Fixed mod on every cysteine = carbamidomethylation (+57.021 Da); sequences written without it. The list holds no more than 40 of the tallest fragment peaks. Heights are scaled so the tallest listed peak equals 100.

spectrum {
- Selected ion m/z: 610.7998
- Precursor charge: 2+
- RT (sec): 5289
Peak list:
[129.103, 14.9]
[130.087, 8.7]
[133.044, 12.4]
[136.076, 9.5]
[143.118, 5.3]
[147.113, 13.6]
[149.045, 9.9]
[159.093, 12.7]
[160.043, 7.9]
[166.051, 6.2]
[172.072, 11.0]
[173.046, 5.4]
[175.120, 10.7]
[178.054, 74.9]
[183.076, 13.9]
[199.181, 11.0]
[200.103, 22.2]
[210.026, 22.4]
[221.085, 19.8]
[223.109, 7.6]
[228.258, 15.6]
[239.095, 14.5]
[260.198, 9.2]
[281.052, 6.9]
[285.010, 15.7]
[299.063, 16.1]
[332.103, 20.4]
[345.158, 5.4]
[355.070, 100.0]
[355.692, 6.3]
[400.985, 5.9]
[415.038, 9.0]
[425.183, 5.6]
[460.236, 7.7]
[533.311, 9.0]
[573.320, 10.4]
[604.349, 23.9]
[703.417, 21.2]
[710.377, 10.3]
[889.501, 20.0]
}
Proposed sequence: NGCWVACILK (prob. 0.99)
Mods: only the fixed ones | Chemical formula: C53H85N15O14S2 | Calculated mass: 1219.5842 Da | Precursor error: +0.7 ppm | Intensity explained: 29% | Bond coverage: 7 of 9 | Order taken from the database: N1-G2, C7-I8
Assigned peaks: 129.10 -> y1-H2O, 130.09 -> y1-NH3, 133.04 -> C(cam) immonium, 147.11 -> y1, 159.09 -> W immonium, 172.07 -> b2, 260.20 -> y2, 332.10 -> b3, 345.16 -> int(ACI), 533.31 -> y4, 604.35 -> y5, 703.42 -> y6, 889.50 -> y7

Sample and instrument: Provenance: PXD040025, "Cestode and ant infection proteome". Sample: Temnothorax nylanderi. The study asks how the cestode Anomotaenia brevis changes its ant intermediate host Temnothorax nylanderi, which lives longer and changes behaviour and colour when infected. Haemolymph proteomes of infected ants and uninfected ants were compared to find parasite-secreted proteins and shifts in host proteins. Protease used: trypsin. How were the spectra acquired? On Q Exactive HF, using HCD.